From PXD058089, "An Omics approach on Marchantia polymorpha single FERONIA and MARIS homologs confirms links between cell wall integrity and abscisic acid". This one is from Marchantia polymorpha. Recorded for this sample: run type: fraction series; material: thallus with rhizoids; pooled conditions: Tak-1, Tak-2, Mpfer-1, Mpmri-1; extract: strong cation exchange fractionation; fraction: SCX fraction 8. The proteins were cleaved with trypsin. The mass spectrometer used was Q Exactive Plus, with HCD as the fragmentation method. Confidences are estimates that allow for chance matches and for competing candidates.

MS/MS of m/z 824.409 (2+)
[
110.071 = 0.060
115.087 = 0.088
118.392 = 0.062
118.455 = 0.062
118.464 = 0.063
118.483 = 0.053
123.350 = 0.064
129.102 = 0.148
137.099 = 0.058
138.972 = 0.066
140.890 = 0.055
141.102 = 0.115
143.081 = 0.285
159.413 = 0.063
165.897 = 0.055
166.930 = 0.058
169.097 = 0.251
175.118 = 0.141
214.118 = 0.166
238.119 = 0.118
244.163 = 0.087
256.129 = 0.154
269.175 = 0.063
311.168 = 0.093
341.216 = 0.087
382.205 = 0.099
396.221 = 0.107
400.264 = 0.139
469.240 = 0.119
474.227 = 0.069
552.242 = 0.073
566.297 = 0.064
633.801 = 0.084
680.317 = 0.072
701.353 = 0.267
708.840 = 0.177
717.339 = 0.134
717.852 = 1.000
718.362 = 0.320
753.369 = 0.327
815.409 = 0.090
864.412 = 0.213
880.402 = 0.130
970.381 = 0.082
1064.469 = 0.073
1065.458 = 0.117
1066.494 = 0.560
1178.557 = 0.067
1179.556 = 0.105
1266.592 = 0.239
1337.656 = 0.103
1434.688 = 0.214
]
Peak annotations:
244.163 → y2 +PK
400.264 → y3 +R
701.353 → y6 +GED
864.412 → y7 +Y
1066.494 → y8 +W(+15.99)
1179.556 → y9 +I
1266.592 → y10 +S
633.801 → y10^2
1337.656 → y11 +A
1434.688 → y12 +P
717.852 → y12^2
753.369 → y13^2 +A
143.081 → b2 +AA
214.118 → b3 +A
311.168 → b4 +P
382.205 → b5 +A
469.240 → b6 +S
129.102 → y1-18
708.840 → y12-18^2
115.087 → a2
815.409 → parent-18^2
141.102 → internal AP-28
169.097 → internal AP
238.119 → internal PAS-18
256.129 → internal PAS
Top candidate: AAAPASIW(+15.99)YGEDRPK
How sure: likely
Precursor neutral mass: 1646.803 Da